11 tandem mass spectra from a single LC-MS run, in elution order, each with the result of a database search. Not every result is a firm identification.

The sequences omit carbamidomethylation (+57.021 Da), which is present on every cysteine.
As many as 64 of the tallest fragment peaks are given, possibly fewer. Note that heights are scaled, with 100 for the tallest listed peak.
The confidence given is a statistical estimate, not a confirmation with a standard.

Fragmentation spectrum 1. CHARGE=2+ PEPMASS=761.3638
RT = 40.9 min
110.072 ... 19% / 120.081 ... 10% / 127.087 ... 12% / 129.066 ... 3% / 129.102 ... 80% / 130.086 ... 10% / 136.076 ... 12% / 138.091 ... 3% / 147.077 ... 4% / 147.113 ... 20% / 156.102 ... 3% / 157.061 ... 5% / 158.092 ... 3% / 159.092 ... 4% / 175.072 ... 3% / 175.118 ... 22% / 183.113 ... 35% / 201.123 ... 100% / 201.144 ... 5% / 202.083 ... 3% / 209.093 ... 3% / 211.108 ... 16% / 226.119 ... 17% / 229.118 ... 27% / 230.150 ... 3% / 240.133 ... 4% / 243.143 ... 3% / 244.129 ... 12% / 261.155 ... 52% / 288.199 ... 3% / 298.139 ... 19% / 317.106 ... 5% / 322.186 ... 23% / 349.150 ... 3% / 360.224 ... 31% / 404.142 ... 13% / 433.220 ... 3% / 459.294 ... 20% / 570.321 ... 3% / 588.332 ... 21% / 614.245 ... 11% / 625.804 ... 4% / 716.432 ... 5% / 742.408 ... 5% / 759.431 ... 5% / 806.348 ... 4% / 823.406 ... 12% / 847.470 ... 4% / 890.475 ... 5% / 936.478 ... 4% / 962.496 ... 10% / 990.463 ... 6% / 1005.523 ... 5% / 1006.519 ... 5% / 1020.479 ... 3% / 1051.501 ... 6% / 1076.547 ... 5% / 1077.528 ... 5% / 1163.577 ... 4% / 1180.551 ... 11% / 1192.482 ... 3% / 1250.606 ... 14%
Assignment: no reliable match

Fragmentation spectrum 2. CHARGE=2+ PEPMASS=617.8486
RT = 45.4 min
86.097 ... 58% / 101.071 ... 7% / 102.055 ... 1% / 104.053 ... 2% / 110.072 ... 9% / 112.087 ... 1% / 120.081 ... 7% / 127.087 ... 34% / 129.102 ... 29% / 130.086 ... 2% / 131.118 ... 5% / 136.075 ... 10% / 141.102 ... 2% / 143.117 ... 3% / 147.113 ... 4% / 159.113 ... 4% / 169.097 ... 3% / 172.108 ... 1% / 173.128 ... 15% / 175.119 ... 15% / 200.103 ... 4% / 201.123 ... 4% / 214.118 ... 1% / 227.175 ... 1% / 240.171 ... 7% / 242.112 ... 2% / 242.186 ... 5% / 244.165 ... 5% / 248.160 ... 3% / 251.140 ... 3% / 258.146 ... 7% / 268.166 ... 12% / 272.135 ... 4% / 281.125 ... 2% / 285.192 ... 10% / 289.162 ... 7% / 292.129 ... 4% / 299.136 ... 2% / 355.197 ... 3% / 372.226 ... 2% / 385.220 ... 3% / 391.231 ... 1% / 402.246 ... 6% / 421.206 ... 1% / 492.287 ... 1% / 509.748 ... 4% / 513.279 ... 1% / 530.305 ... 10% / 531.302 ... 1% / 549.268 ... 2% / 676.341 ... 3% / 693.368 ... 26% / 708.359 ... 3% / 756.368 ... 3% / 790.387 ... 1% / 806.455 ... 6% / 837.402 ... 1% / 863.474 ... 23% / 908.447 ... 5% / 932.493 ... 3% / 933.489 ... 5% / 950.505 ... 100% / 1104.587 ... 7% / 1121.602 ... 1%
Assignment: LK[Carbamyl]SGLYQINR (prob. 0.90)
Order not fixed by the main ion series: none
Marked peaks: [(950.505, "y8"), (86.097, "immonium L/I"), (693.368, "y5"), (863.474, "y7"), (175.119, "y1"), (268.166, "b2-NH3"), (530.305, "y4"), (285.192, "b2"), (136.075, "immonium Y"), (289.162, "y2"), (101.071, "immonium Q"), (1104.587, "y9-NH3"), (258.146, "internal SGL"), (806.455, "y6"), (402.246, "y3"), (292.129, "internal YQ"), (272.135, "y2-NH3"), (932.493, "y8-H2O"), (355.197, "b3-NH3"), (676.341, "y5-NH3"), (385.220, "y3-NH3"), (372.226, "b3"), (513.279, "y4-NH3"), (1121.602, "y9"), (421.206, "internal SGLY"), (112.087, "immonium R-NH3")]

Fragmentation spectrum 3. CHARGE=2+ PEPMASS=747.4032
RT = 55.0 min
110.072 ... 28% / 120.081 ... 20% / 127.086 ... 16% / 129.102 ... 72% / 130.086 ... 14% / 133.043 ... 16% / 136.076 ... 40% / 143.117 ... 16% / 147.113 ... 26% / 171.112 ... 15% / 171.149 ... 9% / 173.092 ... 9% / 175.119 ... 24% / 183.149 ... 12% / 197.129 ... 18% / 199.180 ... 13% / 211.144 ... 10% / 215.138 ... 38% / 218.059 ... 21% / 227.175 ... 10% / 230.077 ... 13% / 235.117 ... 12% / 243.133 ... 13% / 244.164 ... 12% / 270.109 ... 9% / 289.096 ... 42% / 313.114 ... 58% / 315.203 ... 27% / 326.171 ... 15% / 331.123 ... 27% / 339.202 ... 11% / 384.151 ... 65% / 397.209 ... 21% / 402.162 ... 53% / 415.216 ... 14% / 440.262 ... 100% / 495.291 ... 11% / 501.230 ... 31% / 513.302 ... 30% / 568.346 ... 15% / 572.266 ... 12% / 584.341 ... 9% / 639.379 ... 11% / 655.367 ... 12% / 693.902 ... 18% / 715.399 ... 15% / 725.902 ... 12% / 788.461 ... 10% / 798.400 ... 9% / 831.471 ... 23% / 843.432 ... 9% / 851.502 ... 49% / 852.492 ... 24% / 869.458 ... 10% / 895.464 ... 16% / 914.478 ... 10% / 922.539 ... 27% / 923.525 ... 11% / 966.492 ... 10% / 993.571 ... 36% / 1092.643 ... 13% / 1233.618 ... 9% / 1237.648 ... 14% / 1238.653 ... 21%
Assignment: [Carbamyl]-ADTAVAAPVAAPTPAK (prob. 0.90)
Order not fixed by the main ion series: A1-D2, P8-A10, P12-T13, P14-A15
Marked peaks: [(129.102, "y1-H2O"), (384.151, "b4-H2O"), (313.114, "b3-H2O"), (402.162, "b4"), (851.502, "y9"), (993.571, "y11"), (501.230, "b5"), (513.302, "y5"), (922.539, "y10"), (315.203, "y3"), (331.123, "b3"), (147.113, "y1"), (130.086, "y1-NH3"), (1092.643, "y12"), (230.077, "b2"), (572.266, "b6"), (339.202, "internal VAAP"), (495.291, "y5-H2O"), (584.341, "y6")]

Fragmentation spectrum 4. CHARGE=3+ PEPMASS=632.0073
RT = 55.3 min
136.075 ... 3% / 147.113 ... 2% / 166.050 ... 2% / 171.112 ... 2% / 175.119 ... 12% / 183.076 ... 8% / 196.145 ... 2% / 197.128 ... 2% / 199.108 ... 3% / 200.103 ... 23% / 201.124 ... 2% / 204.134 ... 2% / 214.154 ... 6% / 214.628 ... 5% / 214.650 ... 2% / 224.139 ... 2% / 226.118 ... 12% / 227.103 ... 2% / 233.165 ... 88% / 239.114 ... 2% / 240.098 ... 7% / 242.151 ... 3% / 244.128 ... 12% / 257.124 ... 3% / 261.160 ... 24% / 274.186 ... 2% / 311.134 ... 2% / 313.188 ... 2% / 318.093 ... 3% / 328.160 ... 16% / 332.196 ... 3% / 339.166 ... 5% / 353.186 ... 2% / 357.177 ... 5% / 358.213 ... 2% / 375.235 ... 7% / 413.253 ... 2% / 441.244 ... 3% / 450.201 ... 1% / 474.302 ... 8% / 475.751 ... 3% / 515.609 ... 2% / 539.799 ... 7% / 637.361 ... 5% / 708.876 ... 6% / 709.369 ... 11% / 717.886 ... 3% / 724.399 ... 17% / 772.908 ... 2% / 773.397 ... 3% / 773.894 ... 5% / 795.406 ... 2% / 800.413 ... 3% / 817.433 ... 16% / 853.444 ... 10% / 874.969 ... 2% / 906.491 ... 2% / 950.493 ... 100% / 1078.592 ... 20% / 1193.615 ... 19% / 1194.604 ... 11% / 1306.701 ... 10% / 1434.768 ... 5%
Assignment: no confident match

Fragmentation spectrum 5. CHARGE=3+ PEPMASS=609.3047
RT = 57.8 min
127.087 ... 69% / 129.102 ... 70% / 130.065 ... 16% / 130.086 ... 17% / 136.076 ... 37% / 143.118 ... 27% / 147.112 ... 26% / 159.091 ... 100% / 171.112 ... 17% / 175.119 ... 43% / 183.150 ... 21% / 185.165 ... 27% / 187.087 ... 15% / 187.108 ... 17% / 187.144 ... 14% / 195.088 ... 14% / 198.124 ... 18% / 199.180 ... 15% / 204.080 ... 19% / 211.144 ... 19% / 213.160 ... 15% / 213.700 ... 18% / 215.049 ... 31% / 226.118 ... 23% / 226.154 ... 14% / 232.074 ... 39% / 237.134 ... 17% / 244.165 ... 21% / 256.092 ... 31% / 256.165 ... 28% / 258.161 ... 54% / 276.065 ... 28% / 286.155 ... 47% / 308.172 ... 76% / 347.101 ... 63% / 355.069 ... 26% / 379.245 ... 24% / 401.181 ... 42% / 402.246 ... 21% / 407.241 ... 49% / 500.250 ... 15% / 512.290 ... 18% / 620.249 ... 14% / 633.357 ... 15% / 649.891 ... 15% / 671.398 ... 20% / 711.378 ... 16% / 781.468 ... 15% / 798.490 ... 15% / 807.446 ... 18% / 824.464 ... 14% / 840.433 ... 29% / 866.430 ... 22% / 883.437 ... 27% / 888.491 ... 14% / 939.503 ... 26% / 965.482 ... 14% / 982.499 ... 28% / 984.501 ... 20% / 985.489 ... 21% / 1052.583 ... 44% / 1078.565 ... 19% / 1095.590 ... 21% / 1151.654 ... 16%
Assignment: ACDVWVLVDQQGHK[Carbamyl]K (prob. 0.90)
Order not fixed by the main ion series: A1-C2, V4-V6, D9-Q11, G12-K14
Marked peaks: [(159.091, "immonium W"), (129.102, "y1-H2O"), (347.101, "b3"), (401.181, "internal DVW"), (232.074, "b2"), (982.499, "y8"), (883.437, "y7"), (147.112, "y1"), (1095.590, "y9"), (204.080, "a2"), (1078.565, "y9-NH3"), (512.290, "y4"), (130.086, "y1-NH3"), (500.250, "internal DVWV"), (965.482, "y8-NH3")]

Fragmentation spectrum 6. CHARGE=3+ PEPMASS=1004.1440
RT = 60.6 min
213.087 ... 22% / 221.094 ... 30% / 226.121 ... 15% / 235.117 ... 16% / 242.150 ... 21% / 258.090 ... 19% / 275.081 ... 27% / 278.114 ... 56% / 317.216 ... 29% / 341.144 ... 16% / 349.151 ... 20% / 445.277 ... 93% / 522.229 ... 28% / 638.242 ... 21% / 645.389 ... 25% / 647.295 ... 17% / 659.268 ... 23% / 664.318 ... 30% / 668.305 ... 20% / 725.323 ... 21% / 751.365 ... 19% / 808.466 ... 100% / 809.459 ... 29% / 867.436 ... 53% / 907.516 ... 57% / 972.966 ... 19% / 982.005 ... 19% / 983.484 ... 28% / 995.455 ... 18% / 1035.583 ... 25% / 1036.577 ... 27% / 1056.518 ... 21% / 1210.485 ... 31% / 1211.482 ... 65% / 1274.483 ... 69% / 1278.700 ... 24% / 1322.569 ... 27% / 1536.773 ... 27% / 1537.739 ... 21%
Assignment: VVPDQM[Oxidation]MSHGGTTDPCGSVQVYSIGALGK picked at isotope +3 (prob. 0.55); else VVPDQMM[Oxidation]SHGGTTDPCGSVQVYSIGALGK picked at isotope +3 (prob. 0.30); else something unlisted (prob. 0.15)
Marked peaks, assuming the first: [(808.466, "y8"), (445.277, "y5"), (907.516, "y9"), (867.436, "y17-H2O++"), (317.216, "y3"), (1036.577, "y10 13C"), (645.389, "y7"), (1035.583, "y10"), (1278.700, "y13"), (242.150, "internal IGA"), (668.305, "b6-H2O"), (341.144, "internal PDQ")]

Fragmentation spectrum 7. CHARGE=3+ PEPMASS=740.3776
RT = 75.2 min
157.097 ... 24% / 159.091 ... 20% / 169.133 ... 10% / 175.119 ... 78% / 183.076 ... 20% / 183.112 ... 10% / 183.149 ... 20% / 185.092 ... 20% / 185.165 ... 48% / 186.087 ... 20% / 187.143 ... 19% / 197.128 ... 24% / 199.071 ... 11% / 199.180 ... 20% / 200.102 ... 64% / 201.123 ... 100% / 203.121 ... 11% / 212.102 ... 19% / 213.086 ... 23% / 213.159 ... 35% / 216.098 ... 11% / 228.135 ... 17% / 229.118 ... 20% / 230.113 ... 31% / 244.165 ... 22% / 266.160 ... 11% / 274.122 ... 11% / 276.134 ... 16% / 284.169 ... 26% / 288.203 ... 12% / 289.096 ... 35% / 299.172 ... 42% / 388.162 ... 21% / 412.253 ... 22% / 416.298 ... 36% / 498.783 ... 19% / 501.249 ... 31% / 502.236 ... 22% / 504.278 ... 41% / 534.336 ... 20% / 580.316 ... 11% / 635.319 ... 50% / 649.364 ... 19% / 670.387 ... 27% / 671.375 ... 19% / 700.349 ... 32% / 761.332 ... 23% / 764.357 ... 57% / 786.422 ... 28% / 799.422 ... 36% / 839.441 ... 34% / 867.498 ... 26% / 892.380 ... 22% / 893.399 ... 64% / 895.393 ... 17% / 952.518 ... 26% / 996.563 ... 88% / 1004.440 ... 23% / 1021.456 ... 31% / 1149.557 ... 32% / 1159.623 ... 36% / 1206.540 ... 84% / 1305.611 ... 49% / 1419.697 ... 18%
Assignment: AQVLCQVIVGGAQEEMSLER picked at isotope +2 (prob. 0.99)
Order not fixed by the main ion series: A1-Q2, C5-Q6, G10-A12, S17-E19
Marked peaks: [(1206.540, "y11"), (175.119, "y1"), (893.399, "y7"), (200.102, "b2"), (764.357, "y6"), (635.319, "y5"), (1305.611, "y12"), (299.172, "b3"), (504.278, "y4"), (799.422, "b7"), (700.349, "b6"), (501.249, "internal QVLC"), (1021.456, "y8"), (1004.440, "y8-NH3"), (412.253, "b4"), (502.236, "y8-H2O++"), (388.162, "internal CQV"), (186.087, "internal GGA"), (183.076, "b2-NH3")]

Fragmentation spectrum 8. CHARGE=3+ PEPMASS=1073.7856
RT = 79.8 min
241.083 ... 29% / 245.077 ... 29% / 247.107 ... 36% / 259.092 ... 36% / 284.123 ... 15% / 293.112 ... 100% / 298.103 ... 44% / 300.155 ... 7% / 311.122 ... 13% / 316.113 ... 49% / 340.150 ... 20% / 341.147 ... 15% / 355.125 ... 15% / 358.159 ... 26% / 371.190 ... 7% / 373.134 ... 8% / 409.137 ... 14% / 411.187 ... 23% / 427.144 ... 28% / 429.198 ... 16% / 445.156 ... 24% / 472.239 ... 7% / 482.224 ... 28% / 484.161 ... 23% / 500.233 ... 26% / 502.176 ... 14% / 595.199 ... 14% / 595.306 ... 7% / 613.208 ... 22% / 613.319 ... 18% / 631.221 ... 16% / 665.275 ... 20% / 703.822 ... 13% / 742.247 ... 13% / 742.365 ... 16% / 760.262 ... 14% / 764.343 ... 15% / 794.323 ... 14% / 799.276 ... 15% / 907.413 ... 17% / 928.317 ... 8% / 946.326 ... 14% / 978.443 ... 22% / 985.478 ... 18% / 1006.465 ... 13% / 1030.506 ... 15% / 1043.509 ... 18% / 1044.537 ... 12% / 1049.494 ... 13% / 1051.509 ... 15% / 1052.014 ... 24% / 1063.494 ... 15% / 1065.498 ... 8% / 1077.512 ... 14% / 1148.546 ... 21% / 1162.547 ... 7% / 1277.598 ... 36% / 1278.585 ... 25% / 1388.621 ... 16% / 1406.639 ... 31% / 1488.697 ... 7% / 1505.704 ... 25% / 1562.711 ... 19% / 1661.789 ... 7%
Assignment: EDLAALEKDYEEVGVDSAEGDAEQDDNEY picked at isotope +1 (prob. 0.80); else EDLAALEKDYEEVGVDSVEGEGEEEGEEY picked at isotope +1 (prob. 0.15)
Marked peaks, assuming the first: [(293.112, "y2-H2O"), (316.113, "internal DAE"), (298.103, "internal DAE-H2O"), (259.092, "internal EE"), (1277.598, "b11"), (1406.639, "b12"), (241.083, "internal EE-H2O"), (245.077, "b2"), (482.224, "b5-H2O"), (500.233, "b5"), (358.159, "b3"), (1505.704, "b13"), (411.187, "b4-H2O"), (1148.546, "b10"), (340.150, "b3-H2O"), (1562.711, "b14"), (613.319, "b6"), (985.478, "b9"), (1388.621, "b12-H2O"), (742.365, "b7"), (429.198, "b4"), (355.125, "internal EQD-H2O"), (311.122, "y2"), (703.822, "b12++"), (373.134, "internal EQD"), (595.306, "b6-H2O"), (371.190, "internal DLAA"), (472.239, "a5"), (300.155, "internal DLA"), (1661.789, "b15"), (1488.697, "b13-NH3")]

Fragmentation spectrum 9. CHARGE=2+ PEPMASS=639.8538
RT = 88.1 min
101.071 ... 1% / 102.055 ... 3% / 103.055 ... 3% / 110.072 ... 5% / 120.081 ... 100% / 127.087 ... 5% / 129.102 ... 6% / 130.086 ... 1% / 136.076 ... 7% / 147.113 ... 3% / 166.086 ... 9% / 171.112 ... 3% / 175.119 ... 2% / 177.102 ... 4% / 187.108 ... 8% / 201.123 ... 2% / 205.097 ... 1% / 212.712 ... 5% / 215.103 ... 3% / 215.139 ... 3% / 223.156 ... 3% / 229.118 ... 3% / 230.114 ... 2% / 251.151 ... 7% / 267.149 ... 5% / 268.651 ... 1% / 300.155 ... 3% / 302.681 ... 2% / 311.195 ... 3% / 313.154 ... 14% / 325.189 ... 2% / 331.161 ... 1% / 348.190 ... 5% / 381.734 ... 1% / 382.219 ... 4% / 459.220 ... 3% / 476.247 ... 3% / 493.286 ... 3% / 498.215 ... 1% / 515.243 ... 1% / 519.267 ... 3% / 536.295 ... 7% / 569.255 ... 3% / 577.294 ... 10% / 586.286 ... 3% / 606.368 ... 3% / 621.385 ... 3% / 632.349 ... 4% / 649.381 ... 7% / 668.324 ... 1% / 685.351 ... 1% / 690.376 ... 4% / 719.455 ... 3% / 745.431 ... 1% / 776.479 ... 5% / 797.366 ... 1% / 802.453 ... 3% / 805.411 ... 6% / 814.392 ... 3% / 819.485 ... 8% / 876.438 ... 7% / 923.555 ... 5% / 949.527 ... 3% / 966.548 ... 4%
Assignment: HLGGK[Carbamyl]ILGFFF (prob. 0.90)
Order not fixed by the main ion series: H1-L2, G3-K5
Marked peaks: [(120.081, "immonium F"), (313.154, "y2"), (166.086, "y1"), (819.485, "b8"), (536.295, "b5"), (251.151, "b2"), (649.381, "b6"), (110.072, "immonium H"), (632.349, "b6-NH3"), (966.548, "b9"), (177.102, "internal GF-CO"), (949.527, "b9-NH3"), (223.156, "a2"), (802.453, "b8-NH3"), (519.267, "b5-NH3"), (171.112, "internal LG"), (621.385, "a6"), (325.189, "b6++"), (381.734, "b7++"), (205.097, "internal GF"), (268.651, "b5++"), (745.431, "b7-NH3")]

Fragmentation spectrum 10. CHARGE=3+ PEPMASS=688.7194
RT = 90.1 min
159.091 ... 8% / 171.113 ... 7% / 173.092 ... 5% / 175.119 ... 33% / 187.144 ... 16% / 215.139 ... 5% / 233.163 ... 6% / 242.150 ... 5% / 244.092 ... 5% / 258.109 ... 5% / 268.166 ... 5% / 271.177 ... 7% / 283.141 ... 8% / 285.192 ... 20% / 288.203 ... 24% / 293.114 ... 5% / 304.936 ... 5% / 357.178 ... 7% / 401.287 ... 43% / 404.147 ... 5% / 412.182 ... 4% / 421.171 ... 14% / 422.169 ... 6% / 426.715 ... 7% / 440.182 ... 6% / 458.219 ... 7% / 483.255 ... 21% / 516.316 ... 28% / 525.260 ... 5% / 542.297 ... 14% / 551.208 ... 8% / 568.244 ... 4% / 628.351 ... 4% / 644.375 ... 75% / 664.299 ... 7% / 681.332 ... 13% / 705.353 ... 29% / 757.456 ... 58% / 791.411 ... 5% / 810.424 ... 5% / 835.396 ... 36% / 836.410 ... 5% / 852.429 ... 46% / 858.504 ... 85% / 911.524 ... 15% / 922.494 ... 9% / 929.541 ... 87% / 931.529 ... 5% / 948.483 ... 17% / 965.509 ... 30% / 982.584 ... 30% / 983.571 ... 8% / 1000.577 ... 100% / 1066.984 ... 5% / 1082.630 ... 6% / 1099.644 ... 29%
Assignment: [Carbamyl]-LKQEYFLVAATLQDIIR (prob. 0.60); else LK[Carbamyl]QEYFLVAATLQDIIR (prob. 0.30)
Marked peaks, assuming the first: [(1000.577, "y9"), (929.541, "y8"), (858.504, "y7"), (644.375, "y5"), (757.456, "y6"), (852.429, "b6"), (401.287, "y3"), (835.396, "b6-NH3"), (175.119, "y1"), (965.509, "b7"), (1099.644, "y10"), (705.353, "b5"), (516.316, "y4"), (288.203, "y2"), (483.255, "b7++"), (285.192, "b2"), (948.483, "b7-NH3"), (187.144, "internal TL-CO"), (911.524, "y8-H2O"), (421.171, "internal QEY"), (542.297, "b4"), (357.178, "internal LQD"), (426.715, "b6++"), (171.113, "internal VA"), (271.177, "y2-NH3"), (440.182, "internal EYF"), (422.169, "internal EYF-H2O"), (1082.630, "y10-NH3"), (242.150, "internal LQ"), (215.139, "internal TL"), (258.109, "internal QE"), (268.166, "b2-NH3"), (173.092, "internal AT"), (244.092, "internal QD"), (293.114, "internal EY"), (525.260, "b4-NH3"), (568.244, "internal QEYF")]

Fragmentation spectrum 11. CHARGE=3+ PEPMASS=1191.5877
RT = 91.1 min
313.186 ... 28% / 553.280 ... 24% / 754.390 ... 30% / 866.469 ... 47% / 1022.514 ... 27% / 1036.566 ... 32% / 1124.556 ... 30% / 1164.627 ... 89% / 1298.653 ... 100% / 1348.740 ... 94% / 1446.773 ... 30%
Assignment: EKMTQIMFETFNCPAMYVAIQAVLSLYASGR picked at isotope +3 (prob. 0.60); else something unlisted (prob. 0.40)
Marked peaks: [(1348.740, "y13"), (1164.627, "y11"), (866.469, "y8"), (1036.566, "y10"), (313.186, "internal AIQ"), (553.280, "y5")]

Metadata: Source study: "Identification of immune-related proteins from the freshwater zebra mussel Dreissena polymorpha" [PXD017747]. Sample from Dreissena polymorpha. Peptides were generated by digestion with trypsin. Tandem mass spectra were obtained on Q Exactive HF.